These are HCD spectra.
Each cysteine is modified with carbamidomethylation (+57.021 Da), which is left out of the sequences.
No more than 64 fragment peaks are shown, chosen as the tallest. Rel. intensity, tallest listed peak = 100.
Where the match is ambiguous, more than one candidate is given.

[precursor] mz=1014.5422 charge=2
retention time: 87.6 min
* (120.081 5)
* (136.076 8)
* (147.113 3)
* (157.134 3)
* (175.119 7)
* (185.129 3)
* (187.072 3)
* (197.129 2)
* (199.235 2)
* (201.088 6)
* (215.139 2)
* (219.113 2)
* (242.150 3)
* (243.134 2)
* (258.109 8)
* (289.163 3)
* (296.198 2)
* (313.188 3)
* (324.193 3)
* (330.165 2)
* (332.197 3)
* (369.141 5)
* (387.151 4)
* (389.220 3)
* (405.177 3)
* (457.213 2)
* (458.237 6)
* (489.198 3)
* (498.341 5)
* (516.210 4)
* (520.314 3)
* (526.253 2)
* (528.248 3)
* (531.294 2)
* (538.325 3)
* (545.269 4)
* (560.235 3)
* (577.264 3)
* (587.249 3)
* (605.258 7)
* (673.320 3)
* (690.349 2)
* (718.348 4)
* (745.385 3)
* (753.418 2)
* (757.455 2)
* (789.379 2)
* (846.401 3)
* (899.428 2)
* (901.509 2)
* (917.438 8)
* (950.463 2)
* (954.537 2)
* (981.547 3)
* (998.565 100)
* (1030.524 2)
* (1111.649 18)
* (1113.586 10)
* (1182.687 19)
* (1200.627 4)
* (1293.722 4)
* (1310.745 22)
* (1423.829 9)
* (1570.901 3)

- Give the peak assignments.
  175.119 y1 +R | 498.341 y4 +PLL | 757.455 y7 +GTT | 901.509 y9 +GS | 998.565 y10 +P | 1111.649 y11 +L | 1182.687 y12 +A | 1310.745 y13 +Q | 1423.829 y14 +I | 1570.901 y15 +F | 201.088 b2 +AE | 258.109 b3 +G | 387.151 b4 +E | 605.258 b6 +AF | 718.348 b7 +I | 846.401 b8 +Q | 917.438 b9 +A | 1030.524 b10 +L | 981.547 y10-NH3 | 1293.722 y13-NH3 | 369.141 b4-H2O | 587.249 b6-H2O | 899.428 b9-H2O | 577.264 a6 | 690.349 a7 | 157.134 int. AL-CO | 185.129 int. AL | 187.072 int. EG | 219.113 int. AF | 242.150 int. IQ | 313.188 int. IQA | 332.197 int. AFI | 389.220 int. FIQ | 405.177 int. GEAF | 120.081 imm(F)

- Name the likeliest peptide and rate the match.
  AEGEAFIQALPGSGTTPLLR
Confidence in the match: 99%
Could also be: none found